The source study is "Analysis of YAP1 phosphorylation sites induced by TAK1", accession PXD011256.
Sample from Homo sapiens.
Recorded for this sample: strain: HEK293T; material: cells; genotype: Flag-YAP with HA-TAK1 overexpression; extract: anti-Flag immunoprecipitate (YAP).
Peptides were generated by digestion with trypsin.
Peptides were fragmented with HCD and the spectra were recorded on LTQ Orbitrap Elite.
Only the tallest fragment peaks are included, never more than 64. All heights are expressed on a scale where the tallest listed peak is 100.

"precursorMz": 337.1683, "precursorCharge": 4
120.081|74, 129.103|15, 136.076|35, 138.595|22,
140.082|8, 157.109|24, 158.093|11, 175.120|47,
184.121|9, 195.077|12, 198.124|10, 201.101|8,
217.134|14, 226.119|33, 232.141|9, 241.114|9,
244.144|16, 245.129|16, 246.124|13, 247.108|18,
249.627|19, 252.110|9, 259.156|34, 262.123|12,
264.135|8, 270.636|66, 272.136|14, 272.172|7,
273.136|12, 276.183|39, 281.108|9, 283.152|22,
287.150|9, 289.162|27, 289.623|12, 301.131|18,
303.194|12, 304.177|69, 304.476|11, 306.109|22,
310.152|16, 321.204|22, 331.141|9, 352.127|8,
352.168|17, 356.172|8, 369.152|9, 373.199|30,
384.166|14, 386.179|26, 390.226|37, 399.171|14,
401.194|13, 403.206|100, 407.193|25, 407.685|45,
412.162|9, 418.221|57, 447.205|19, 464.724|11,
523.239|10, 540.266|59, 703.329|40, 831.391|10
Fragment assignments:
- 175.120: y1 +R
- 289.162: y2 +N
- 403.206: y3 +N
- 540.266: y4 +H
- 270.636: y4++
- 703.329: y5 +Y
- 352.168: y5++
- 831.391: y6 +Q
- 464.724: y7++ +P
- 310.152: y7+++
- 304.177: b2 +RF
- 418.221: b3 +N
- 157.109: y1-H2O
- 158.093: y1-NH3
- 272.136: y2-NH3
- 386.179: y3-NH3
- 523.239: y4-NH3
- 262.123: y4-NH3++
- 407.685: y6-NH3++
- 287.150: b2-NH3
- 401.194: b3-NH3
- 201.101: b3-NH3++
- 249.627: b4-NH3++
- 276.183: a2
- 390.226: a3
- 198.124: int. PQ-CO
- 226.119: int. PQ
- 252.110: int. HN
- 273.136: int. YH-CO
- 301.131: int. YH
- 120.081: F immonium
- 136.076: Y immonium
Proposed sequence: RFNPQYHNNR
Conf.: 99%
PTMs: none; Formula: C58H84N22O16; Calculated monoisotopic mass: 1344.6436 Da; Precursor error: +0.4 ppm; Explained intensity: 68%; Taxon: Homo sapiens; Measured neutral mass: 1344.644 Da; Residues the ladder does not order: R1-F2